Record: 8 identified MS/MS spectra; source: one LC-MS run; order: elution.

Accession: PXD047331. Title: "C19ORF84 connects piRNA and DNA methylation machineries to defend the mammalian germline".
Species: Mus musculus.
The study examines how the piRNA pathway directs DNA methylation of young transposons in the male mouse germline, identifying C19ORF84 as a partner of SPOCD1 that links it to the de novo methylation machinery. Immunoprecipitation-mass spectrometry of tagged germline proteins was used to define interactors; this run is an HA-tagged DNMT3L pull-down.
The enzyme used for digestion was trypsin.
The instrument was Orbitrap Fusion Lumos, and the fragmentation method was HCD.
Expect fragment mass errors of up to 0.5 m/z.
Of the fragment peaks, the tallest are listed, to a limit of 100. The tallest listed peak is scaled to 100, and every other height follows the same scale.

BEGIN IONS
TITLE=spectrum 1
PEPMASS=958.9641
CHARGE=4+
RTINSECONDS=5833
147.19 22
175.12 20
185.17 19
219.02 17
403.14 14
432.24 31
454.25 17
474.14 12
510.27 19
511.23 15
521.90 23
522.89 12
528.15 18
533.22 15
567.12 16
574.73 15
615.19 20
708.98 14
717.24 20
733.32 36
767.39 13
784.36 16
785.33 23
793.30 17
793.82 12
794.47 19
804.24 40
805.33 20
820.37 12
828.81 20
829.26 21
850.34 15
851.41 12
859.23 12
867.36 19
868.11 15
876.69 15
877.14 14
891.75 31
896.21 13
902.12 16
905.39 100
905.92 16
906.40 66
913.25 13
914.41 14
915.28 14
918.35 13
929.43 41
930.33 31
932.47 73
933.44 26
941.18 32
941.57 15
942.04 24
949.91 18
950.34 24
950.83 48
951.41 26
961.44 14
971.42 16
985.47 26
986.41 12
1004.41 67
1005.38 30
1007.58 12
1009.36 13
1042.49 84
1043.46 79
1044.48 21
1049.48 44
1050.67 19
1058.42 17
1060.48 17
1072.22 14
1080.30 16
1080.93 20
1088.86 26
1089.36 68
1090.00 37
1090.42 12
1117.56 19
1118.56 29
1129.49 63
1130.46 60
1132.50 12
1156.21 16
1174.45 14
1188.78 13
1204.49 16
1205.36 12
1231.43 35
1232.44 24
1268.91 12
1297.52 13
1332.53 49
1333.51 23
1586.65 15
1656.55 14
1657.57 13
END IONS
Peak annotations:
175.12	y1 +R
403.14	y3 +VE
474.14	y4 +A
717.24	y6 +QD
804.24	y7 +S
905.39	y8 +T
1004.41	y9 +V
1117.56	y10 +L
1204.49	y11 +S
1089.36	y21++
1586.65	y32++
733.32	b7
929.43	b9 +PV
1042.49	b10 +I
521.90	b10++
1129.49	b11 +S
793.30	b16++
828.81	b17++ +A
805.33	y7 isotope
930.33	b9 isotope
1005.38	y9 isotope
1205.36	y11 isotope
Hits:
1. RPSFSSAPVISPASNSAPANSNSNSNSSLVTSQDAVER	very high
Modified residues: none | Elemental formula: C157H254N50O62 | Precursor error: +0.3 ppm | Bond coverage: 16 of 37 | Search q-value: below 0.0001

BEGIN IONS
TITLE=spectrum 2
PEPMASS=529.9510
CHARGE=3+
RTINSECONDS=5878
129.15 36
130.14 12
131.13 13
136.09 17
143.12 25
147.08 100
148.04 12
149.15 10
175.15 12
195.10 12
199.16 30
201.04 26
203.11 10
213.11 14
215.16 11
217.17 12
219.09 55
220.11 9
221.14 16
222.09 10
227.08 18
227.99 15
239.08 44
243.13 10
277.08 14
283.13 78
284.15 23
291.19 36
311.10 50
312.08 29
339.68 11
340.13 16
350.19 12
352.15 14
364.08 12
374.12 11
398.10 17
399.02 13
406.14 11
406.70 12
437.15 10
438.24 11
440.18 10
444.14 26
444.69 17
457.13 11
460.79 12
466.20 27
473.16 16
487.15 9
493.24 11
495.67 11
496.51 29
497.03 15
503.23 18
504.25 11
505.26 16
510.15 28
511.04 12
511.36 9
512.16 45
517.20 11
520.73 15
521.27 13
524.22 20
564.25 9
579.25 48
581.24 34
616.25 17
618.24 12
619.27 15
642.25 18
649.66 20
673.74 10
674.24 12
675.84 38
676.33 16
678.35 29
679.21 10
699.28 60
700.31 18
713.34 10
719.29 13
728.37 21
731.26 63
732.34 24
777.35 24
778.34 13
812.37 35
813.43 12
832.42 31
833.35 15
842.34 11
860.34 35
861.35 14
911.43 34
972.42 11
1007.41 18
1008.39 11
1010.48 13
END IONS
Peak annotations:
147.08	y1 +K
374.12	y3 +NL
503.23	y4 +E
616.25	y5 +L
731.26	y6 +D
860.34	y7 +E
1007.41	y8 +F
673.74	y12++
227.08	b4++
510.15	b5 +G
581.24	b6 +A
291.19	b6++
728.37	b7 +F
972.42	b9 +ED
243.13	y2-NH3
713.34	y6-H2O
493.24	b5-NH3
564.25	b6-NH3
311.10	a3
511.04	b5 isotope
732.34	y6 isotope
861.35	y7 isotope
1008.39	y8 isotope
Hits:
1. KIPNGAFEDLENLK	very high
Modified residues: none | Elemental formula: C71H114N18O23 | Precursor error: +0.5 ppm | Bond coverage: 10 of 13 | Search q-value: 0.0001

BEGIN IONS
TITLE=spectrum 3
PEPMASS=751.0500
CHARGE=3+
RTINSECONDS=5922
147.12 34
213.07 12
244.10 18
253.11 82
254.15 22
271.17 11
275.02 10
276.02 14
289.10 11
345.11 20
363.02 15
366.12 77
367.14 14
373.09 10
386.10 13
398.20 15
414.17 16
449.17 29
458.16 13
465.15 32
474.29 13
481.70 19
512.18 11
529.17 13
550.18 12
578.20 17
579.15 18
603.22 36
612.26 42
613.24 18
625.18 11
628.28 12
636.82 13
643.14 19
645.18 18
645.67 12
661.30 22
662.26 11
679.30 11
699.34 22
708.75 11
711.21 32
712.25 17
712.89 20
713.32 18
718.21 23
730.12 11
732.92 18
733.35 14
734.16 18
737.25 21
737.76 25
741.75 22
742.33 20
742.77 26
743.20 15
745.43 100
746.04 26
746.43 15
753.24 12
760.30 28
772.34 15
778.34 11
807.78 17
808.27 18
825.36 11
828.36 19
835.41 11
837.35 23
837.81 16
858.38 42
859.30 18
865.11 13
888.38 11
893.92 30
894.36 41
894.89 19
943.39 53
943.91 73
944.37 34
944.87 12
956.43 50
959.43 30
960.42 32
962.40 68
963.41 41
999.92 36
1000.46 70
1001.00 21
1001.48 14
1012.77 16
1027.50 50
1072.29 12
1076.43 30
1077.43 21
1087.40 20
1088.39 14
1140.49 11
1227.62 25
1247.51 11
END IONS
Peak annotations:
147.12	y1 +K
275.02	y2 +Q
474.29	y4 +AQ
603.22	y5 +E
718.21	y6 +D
962.40	y8 +PF
481.70	y8++
1076.43	y9 +N
708.75	y12++ +PDK
737.76	y13++ +G
837.35	y15++ +TV
894.36	y16++ +L
943.91	y17++ +V
1000.46	y18++ +I
253.11	b2 +DH
366.12	b3 +I
465.15	b4 +V
578.20	b5 +L
679.30	b6 +T
835.41	b8 +VG
825.36	b15++
386.10	y3-NH3
367.14	b3 isotope
963.41	y8 isotope
1077.43	y9 isotope
Hits:
1. DHIVLTVGPDKNPFDEAQQK	very high
Modified residues: none | Elemental formula: C99H155N27O33 | Precursor error: +0.0 ppm | Bond coverage: 14 of 19 | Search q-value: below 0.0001

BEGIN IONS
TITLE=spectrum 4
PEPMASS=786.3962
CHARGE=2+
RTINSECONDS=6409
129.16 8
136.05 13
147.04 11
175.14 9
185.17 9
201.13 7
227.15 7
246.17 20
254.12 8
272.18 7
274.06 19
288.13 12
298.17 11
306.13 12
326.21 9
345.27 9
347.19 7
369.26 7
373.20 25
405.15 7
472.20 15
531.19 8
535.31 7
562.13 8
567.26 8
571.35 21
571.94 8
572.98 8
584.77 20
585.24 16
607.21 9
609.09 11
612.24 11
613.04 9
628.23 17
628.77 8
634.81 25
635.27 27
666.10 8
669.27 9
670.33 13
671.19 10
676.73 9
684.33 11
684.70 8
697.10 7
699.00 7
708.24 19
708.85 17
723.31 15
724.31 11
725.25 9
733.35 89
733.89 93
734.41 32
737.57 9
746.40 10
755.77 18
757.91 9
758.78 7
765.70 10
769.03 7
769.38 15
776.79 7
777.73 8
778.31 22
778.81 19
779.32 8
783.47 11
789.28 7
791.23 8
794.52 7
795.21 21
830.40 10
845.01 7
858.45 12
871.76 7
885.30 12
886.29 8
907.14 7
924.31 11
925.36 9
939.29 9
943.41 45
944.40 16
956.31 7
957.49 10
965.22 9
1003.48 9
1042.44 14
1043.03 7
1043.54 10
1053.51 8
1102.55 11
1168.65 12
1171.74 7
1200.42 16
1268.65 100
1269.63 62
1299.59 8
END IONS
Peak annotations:
175.14	y1 +R
274.06	b2 +C(+57.02)L
373.20	b3 +V
670.33	b6-NH3
246.17	a2
345.27	y3 or a3
669.27	y6 or b6-H2O
885.30	b8-H2O or y8
Hits:
1. C(+57.02)LVDQATDPNILGR	high
Modified residues: carbamidomethylation on C1 | Elemental formula: C65H110N20O23S | Precursor error: +0.3 ppm | Bond coverage: 3 of 13 | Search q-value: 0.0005

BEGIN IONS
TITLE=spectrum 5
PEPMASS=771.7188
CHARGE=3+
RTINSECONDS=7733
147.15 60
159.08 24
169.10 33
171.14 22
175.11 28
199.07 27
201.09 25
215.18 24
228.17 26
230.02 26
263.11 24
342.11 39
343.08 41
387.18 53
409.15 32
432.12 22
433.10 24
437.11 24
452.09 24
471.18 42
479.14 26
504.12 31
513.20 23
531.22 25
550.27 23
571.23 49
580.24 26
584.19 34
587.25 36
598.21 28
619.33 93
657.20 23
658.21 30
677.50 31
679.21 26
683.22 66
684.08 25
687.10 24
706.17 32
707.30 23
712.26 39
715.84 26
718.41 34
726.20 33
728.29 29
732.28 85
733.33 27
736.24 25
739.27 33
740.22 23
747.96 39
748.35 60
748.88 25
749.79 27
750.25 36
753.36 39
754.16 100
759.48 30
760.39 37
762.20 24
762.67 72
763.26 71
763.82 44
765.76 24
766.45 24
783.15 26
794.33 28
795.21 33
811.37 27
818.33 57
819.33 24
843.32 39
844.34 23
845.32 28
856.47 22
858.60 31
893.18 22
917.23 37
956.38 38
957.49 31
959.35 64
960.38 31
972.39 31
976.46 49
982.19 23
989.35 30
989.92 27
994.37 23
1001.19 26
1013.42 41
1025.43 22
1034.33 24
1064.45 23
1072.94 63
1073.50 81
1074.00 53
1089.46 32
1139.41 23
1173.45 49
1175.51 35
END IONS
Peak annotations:
175.11	y1 +R
387.18	y3 +PD
683.22	y6 +PAQ
843.32	y7 +C(+57.02)
956.38	y8 +L
1013.42	y9 +G
1173.45	y10 +C(+57.02)
587.25	y10++
658.21	b6
571.23	b11++
679.21	y12++ or b13++
765.76	p-H2O+++
684.08	y6 isotope
844.34	y7 isotope
Hits:
1. ILTSQDVQALAC(+57.02)GLC(+57.02)PAQPDR	high
Modified residues: carbamidomethylation on C12 and carbamidomethylation on C15 | Elemental formula: C96H161N29O33S2 | Precursor error: +4.0 ppm | Bond coverage: 8 of 20 | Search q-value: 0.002

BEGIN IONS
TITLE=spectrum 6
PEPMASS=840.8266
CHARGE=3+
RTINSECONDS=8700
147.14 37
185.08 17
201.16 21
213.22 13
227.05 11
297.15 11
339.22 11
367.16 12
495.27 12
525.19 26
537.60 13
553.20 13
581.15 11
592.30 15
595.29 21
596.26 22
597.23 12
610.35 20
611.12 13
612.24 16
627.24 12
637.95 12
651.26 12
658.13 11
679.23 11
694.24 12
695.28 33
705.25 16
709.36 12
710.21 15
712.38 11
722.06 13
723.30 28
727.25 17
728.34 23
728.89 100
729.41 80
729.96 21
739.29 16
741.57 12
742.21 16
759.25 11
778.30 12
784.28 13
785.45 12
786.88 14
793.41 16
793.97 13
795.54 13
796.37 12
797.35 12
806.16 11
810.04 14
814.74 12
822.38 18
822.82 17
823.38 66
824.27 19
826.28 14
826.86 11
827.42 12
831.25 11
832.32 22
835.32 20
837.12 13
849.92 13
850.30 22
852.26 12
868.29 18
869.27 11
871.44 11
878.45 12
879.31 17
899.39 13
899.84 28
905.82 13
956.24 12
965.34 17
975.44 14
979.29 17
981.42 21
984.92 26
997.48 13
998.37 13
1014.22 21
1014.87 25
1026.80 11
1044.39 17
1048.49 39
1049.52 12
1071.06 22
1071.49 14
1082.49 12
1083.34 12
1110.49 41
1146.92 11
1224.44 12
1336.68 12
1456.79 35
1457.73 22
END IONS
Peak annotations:
1048.49	y9
1456.79	y13
728.89	y13++
793.41	y14++ +E
850.30	y15++ +L
899.84	y16++ +V
956.24	y17++ +L
1082.49	y20++ +PVG
1146.92	y22++ +AG
553.20	b6
610.35	b7 +G
723.30	b8 +L
822.38	b9 +V
592.30	b7-H2O
705.25	b8-H2O
695.28	a8
581.15	b12++ or y10++
1049.52	y9 isotope
1457.73	y13 isotope
Hits:
1. EVAGPVGLVLEPPTLPLHQALTLR	high
Modified residues: none | Elemental formula: C116H194N30O32 | Precursor error: +4.1 ppm | Bond coverage: 9 of 23 | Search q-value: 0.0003

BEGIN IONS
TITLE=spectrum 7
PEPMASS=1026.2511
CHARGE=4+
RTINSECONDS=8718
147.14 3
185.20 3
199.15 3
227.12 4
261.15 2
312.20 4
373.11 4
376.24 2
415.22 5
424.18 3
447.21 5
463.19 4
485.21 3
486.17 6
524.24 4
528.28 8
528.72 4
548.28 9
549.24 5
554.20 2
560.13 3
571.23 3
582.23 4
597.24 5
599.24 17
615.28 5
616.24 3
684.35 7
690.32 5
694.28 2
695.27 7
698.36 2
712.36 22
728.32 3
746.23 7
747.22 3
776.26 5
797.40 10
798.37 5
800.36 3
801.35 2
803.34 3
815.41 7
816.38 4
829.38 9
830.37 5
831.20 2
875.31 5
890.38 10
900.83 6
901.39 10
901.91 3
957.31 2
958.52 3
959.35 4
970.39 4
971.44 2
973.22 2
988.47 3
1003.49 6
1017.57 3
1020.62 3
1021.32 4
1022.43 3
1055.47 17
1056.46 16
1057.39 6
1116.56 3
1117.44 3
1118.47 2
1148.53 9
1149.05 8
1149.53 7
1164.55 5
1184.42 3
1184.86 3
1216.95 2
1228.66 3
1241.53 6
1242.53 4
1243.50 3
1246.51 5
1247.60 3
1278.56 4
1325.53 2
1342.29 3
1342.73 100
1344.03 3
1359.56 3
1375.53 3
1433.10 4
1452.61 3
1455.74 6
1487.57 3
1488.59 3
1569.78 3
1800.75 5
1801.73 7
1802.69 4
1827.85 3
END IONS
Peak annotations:
147.14	y1 +K
261.15	y2 +N
447.21	y3 +W
548.28	y4 +T
829.38	y7 +PAI
415.22	y7++
958.52	y8 +E
1055.47	y9 +P
1241.53	y11 +GE
1800.75	y16
901.39	y16++
615.28	b6
815.41	b8 +SI
597.24	b6-H2O
684.35	b7-H2O
797.40	b8-H2O
616.24	b6 isotope
798.37	b8-H2O isotope
816.38	b8 isotope
830.37	y7 isotope
1242.53	y11 isotope
Hits:
1. VTPVFASIPSDM(+15.99)TVEVGTNVQLPC(+57.02)SSQGEPEPAITWNK	high
Modified residues: oxidation on M12 and carbamidomethylation on C24 | Elemental formula: C179H281N45O61S2 | Precursor error: +1.0 ppm | Bond coverage: 11 of 37 | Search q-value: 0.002

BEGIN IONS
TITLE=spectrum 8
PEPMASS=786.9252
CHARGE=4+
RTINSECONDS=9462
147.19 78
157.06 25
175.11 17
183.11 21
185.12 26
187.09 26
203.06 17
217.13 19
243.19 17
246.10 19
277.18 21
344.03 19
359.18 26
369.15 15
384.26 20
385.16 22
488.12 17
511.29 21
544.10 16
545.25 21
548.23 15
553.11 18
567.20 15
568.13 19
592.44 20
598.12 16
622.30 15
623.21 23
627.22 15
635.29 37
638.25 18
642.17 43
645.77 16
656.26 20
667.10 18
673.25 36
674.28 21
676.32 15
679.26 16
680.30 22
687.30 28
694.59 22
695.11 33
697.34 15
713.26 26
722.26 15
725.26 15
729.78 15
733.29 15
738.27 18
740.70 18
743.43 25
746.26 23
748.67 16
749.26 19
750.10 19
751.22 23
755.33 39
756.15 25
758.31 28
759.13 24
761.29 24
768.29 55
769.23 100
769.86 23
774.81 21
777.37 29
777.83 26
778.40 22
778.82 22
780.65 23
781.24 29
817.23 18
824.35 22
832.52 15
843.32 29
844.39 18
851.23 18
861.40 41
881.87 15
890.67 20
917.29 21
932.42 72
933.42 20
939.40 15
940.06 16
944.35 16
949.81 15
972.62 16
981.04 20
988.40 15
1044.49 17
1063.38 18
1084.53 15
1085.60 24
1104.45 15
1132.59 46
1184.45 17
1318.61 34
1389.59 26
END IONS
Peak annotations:
175.11	y1 +R
488.12	y4 +LLS
545.25	y5 +G
673.25	y6 +Q
843.32	y8 +GL
1085.60	y10 +LE
1184.45	y11 +V
511.29	b5
598.12	b6 +S
768.29	b8 +GL
817.23	b17++
981.04	b20++ +QQA
656.26	y6-NH3
638.25	b7-NH3
844.39	y8 isotope
Hits:
1. LQLVGSGLHEAEAAGEAQQAVLEGLQGLLSR	high
Modified residues: none | Elemental formula: C135H226N40O46 | Precursor error: +4.5 ppm | Bond coverage: 11 of 30 | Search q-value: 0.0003